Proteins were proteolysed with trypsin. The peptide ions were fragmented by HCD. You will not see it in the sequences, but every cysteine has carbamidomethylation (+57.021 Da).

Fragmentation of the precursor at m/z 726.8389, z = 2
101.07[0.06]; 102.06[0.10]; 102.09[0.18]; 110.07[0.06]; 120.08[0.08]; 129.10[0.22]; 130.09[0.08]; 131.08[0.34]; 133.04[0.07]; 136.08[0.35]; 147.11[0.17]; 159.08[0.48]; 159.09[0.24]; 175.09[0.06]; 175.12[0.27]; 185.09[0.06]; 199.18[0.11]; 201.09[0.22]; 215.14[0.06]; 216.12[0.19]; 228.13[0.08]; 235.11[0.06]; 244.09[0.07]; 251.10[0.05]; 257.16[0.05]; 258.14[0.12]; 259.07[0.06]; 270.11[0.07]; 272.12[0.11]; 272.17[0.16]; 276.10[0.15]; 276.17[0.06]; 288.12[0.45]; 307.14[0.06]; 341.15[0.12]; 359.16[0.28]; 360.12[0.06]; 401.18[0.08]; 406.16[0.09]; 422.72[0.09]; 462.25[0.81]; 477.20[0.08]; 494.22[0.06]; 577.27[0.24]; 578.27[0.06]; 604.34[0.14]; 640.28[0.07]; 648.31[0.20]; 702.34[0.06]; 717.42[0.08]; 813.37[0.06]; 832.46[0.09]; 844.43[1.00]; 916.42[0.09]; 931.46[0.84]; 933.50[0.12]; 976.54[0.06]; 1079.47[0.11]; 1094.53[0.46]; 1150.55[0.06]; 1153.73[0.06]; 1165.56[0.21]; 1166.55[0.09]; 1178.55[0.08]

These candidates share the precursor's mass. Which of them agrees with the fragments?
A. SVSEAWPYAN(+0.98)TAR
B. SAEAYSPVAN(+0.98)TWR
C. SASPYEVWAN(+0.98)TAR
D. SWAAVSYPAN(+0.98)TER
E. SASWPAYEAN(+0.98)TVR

B. Count the b and y ions that match: 1 for A, 12 for B, 2 for C, 1 for D and 2 for E.

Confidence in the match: high, 99%
Peak labels: y7 at 844.43, y8 at 931.46, y3 at 462.25, b2 at 159.08, y9 at 1094.53, b3 at 288.12, Imm-Y at 136.08, a2 at 131.08, b4 at 359.16, y1 at 175.12, Imm-W at 159.09, y4 at 577.27, AE internal at 201.09, y10 at 1165.56, y5 at 648.31, b4-H2O at 341.15, AEA internal at 272.12, Imm-E at 102.06, y7(2+) at 422.72, b3-H2O at 270.11, AY internal at 235.11, SP internal at 185.09, YS internal at 251.10